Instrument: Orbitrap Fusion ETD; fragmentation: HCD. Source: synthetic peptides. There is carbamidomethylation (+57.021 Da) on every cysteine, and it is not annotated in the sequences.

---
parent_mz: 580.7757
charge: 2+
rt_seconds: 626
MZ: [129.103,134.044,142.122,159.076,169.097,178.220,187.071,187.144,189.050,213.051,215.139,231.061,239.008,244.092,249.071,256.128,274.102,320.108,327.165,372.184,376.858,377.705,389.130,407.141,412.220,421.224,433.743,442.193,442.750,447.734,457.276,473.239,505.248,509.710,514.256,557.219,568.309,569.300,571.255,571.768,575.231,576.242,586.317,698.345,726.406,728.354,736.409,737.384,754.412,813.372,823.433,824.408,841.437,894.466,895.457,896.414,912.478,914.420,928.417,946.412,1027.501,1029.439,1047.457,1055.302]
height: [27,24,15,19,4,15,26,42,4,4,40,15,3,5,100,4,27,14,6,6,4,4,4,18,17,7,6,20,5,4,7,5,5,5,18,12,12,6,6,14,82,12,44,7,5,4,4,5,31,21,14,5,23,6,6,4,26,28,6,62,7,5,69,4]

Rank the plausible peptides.
ITKNEPASADD
Confidence: 99%

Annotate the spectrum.
249.071 → y2
575.231 → y6
1047.457 → y10
946.412 → y9
586.317 → b5
187.144 → a2
215.139 → b2
754.412 → b7
274.102 → SAD internal
187.071 → AD internal
912.478 → b9
134.044 → y1
841.437 → b8
442.193 → PASAD internal
159.076 → AS internal
514.256 → b10++
407.141 → y4
412.220 → b8-H2O++
231.061 → y2-H2O
823.433 → b8-H2O
571.768 → precursor-H2O++
320.108 → y3
557.219 → y6-H2O
568.309 → b5-H2O
576.242 → y6 isotope
457.276 → b4
1027.501 → b10
421.224 → b8++
895.457 → b9-NH3
372.184 → KNE internal
894.466 → b9-H2O
327.165 → PASA internal
1029.439 → y10-H2O
737.384 → b7-NH3
726.406 → a7
824.408 → b8-NH3
473.239 → TKNE internal
244.092 → NE internal
505.248 → b10-H2O++
447.734 → b9-H2O++
169.097 → PA internal
389.130 → y4-H2O
377.705 → b7++
256.128 → PAS internal

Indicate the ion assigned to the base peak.
m/z: 249.071 | Ion: y2 | Description: the last 2 residues (DD), charge 1+

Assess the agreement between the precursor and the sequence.
Compared with the calculated m/z (580.7751), the error amounts to +1.0 ppm.

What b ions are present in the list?
b2, b4, b5, b7, b8, b9 and b10.